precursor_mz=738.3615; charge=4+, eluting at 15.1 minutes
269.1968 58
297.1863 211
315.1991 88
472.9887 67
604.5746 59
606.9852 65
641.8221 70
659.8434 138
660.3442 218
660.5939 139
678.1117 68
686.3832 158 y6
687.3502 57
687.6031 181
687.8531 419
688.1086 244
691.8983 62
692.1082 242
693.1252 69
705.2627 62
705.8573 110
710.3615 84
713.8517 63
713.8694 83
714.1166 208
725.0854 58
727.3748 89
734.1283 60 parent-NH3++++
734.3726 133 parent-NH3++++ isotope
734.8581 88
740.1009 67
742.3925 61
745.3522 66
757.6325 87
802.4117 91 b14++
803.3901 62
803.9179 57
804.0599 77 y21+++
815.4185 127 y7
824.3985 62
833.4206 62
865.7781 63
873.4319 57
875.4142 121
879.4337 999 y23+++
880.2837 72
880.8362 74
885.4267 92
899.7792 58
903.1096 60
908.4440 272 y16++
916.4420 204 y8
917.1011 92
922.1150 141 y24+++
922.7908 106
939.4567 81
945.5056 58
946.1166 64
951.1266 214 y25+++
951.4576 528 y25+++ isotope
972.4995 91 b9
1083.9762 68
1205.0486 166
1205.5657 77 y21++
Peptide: VSQPETTKTYPDKKDMQGTEEEKAPL [good, 90%]
Modified residues: none | Calculated monoisotopic mass: 2949.4277 Da | Cleavages seen: 10 of 25 | Protein match: Microtubule-associated protein 2 (MAP2, P11137) | Position in protein: 198-223 | Observed mass: 2949.417 Da | Order not fixed by the main ion series: P4-E5, T6-T9, P11-K14, D15-G18, E21-L26

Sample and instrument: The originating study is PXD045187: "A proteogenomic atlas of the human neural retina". Source species: Homo sapiens. Sample details: material: neural retina; clinical group: healthy (no visual impairment). Proteolysis was carried out with chymotrypsin. The measurements were made on timsTOF Pro 2.